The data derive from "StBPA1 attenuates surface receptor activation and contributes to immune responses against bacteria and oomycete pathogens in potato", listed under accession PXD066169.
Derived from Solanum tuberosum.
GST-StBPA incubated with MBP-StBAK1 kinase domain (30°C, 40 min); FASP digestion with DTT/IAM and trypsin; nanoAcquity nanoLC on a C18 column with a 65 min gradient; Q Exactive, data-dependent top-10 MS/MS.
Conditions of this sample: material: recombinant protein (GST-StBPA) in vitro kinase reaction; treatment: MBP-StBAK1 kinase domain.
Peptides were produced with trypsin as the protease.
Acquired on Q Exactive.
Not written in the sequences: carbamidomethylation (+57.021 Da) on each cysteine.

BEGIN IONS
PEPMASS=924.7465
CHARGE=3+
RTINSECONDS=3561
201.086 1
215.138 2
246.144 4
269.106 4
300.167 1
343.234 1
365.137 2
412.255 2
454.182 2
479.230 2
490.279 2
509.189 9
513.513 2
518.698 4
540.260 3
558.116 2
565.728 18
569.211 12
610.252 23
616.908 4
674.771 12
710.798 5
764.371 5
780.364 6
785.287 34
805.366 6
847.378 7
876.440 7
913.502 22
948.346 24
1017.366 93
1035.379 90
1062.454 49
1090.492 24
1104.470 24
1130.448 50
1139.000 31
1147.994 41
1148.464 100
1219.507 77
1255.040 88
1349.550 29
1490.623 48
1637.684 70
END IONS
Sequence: HMNADTDYSIAEAAFNKGETAMTING
Estimated confidence: 90%
PTMs: none
Molecular formula: C116H178N32O43S2
Calculated monoisotopic mass: 2771.2167 Da
Mass error: +0.4 ppm
Explained intensity: 64%
Protein match: Maltose/maltodextrin-binding periplasmic protein (malE, P0AEX9)
Observed mass: 2771.218 Da
Peptide ends: one end was not made by the enzyme
Peak annotations:
269.11	b2
454.18	b4
569.21	b5
785.29	b7
948.35	b8
1035.38	b9
1148.46	b10
1219.51	b11
610.25	b11^2
674.77	b12^2
1490.62	b14
1637.68	b15
365.14	b3-18
1017.37	b9-18
509.19	b9-18^2
1130.45	b10-18
565.73	b10-18^2
201.09	internal AE
215.14	internal TI
300.17	internal NKG